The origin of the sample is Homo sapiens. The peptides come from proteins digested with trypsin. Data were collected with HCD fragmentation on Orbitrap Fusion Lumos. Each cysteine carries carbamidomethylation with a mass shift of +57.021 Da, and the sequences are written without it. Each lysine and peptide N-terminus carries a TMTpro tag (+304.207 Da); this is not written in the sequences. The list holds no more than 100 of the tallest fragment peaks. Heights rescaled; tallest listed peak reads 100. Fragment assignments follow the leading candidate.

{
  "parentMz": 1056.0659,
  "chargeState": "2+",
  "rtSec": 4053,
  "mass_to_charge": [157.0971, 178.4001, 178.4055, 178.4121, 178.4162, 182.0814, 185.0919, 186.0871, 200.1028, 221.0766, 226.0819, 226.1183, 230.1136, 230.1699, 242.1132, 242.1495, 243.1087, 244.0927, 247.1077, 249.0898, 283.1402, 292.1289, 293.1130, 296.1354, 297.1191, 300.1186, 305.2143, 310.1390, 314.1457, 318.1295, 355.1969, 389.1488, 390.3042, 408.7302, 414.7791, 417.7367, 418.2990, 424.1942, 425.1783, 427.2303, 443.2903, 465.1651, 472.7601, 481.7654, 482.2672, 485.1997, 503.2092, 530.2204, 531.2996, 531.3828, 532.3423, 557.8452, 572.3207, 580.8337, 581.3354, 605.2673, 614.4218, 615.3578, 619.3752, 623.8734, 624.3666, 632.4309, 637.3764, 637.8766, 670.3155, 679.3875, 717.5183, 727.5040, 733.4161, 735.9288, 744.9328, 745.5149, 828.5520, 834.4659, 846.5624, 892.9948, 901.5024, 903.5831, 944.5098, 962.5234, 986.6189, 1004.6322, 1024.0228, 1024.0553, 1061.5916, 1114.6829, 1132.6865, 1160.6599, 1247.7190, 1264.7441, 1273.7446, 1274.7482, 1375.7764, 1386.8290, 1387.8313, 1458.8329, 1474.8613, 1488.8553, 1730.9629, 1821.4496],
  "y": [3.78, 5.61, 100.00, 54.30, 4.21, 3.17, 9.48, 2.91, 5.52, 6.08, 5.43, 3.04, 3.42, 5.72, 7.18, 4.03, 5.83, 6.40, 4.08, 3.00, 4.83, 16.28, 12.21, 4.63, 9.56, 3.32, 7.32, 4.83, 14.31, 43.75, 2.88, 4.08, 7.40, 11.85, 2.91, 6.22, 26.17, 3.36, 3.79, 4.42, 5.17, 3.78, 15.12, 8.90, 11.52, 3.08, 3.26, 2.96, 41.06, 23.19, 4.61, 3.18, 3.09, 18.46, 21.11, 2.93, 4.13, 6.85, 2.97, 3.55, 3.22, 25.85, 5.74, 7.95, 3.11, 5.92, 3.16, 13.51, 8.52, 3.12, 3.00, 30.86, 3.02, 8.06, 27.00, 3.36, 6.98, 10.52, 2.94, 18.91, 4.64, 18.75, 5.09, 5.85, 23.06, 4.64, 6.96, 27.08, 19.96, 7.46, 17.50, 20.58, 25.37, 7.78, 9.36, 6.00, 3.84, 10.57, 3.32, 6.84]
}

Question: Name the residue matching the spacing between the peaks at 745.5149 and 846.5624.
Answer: The match is threonine (T): gap 101.0475, residue mass 101.0477.

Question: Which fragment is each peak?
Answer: y1 (182.0814), y2 (310.1390), b1 (418.2990), b2 (531.3828), b3 (632.4309), b4 (745.5149), b5 (846.5624), b6 (903.5831), b7 (1004.6322), b8 (1132.6865), b9 (1247.7190), b10 (1375.7764), b11 (1488.8553), b13 (1730.9629), y2-H2O (292.1289), y2-NH3 (293.1130), b3-H2O (614.4218), b4-H2O (727.5040), b5-H2O (828.5520), b7-H2O (986.6189), b8-H2O (1114.6829), a1 (390.3042), a4 (717.5183), int. QNA (314.1457), int. IQNA (427.2303), cleaved tag (305.2143)

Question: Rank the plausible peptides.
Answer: IITITGTQDQIQNAQY
Posterior probability: 99%
Could also be: nothing close

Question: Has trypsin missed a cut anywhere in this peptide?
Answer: None.

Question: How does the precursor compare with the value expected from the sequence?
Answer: Calculated m/z: 1056.0688; error: -2.8 ppm.

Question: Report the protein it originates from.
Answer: Heterogeneous nuclear ribonucleoprotein K (HNRNPK, P61978), residues 434 to 449.